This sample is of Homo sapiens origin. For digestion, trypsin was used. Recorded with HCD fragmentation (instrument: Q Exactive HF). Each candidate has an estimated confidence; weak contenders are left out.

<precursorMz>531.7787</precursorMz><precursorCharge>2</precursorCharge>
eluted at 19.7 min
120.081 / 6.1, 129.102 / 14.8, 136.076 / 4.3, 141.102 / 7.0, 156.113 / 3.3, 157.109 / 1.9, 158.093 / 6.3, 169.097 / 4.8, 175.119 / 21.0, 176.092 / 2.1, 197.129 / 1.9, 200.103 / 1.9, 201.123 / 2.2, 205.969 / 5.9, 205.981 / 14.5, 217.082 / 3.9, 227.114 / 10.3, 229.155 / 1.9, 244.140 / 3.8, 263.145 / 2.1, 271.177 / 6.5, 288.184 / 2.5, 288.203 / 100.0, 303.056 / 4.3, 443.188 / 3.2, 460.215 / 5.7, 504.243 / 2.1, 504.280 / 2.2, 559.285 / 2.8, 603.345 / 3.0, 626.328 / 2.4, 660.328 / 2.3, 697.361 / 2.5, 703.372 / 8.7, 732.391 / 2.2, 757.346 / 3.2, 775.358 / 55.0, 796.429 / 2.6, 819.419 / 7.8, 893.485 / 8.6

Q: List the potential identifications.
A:
  SRSEVTDLR	fairly high

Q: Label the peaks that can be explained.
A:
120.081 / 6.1 ?, 129.102 / 14.8 ?, 136.076 / 4.3 ?, 141.102 / 7.0 ?, 156.113 / 3.3 ?, 157.109 / 1.9 y1-18, 158.093 / 6.3 y1-17, 169.097 / 4.8 ?, 175.119 / 21.0 y1, 176.092 / 2.1 ?, 197.129 / 1.9 ?, 200.103 / 1.9 ?, 201.123 / 2.2 int VT, 205.969 / 5.9 ?, 205.981 / 14.5 ?, 217.082 / 3.9 int SE, 227.114 / 10.3 b2-17, 229.155 / 1.9 ?, 244.140 / 3.8 b2, 263.145 / 2.1 ?, 271.177 / 6.5 y2-17, 288.184 / 2.5 ?, 288.203 / 100.0 y2, 303.056 / 4.3 ?, 443.188 / 3.2 b4-17, 460.215 / 5.7 b4, 504.243 / 2.1 ?, 504.280 / 2.2 y4, 559.285 / 2.8 b5, 603.345 / 3.0 y5, 626.328 / 2.4 ?, 660.328 / 2.3 b6, 697.361 / 2.5 ?, 703.372 / 8.7 ?, 732.391 / 2.2 y6, 757.346 / 3.2 b7-18, 775.358 / 55.0 b7, 796.429 / 2.6 ?, 819.419 / 7.8 y7, 893.485 / 8.6 ?